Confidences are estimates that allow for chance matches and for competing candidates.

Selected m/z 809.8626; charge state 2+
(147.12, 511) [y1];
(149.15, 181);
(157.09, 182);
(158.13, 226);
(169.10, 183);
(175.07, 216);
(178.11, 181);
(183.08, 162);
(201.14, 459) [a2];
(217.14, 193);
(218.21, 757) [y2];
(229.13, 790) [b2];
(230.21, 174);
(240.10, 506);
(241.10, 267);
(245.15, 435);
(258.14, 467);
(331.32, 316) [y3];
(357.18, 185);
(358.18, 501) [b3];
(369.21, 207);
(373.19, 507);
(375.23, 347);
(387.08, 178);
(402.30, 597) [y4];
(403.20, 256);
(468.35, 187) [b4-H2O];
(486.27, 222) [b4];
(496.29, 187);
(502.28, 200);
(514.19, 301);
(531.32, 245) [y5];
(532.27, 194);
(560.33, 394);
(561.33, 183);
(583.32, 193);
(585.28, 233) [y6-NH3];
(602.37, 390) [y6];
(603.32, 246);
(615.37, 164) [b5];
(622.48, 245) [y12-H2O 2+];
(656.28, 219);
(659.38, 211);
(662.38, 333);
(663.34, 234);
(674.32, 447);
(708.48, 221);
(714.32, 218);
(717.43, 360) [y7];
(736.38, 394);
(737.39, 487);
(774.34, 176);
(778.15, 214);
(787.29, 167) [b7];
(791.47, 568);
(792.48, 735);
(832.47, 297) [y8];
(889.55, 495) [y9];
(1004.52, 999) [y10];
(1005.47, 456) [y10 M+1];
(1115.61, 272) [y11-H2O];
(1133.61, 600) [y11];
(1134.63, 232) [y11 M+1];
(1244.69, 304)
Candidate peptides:
#1 LDEQEDGDDAEAIAK (99%)
Mods: none
Calculated mass: 1617.7006 Da
Error: +6.2 ppm
Intensity explained: 45%
Bonds covered: 13 of 14
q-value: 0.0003
Protein: Uncharacterized protein (Tb10.26.0630, Q389K6)
Protein's organism: Trypanosoma brucei
Neutral mass: 1617.711 Da

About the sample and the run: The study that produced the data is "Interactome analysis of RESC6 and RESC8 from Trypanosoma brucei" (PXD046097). The specimen is from Trypanosoma brucei. Recorded for this sample: strain: procyclic form 29-13; material: mitochondrial extract; extract: streptavidin pulldown of biotinylated proteins; genotype: RESC6-TurboID, RESC14 RNAi. Protease for the digest: trypsin. Note that the data were acquired on Orbitrap Fusion Lumos with HCD fragmentation. Expect fragment mass errors of up to 0.5 m/z.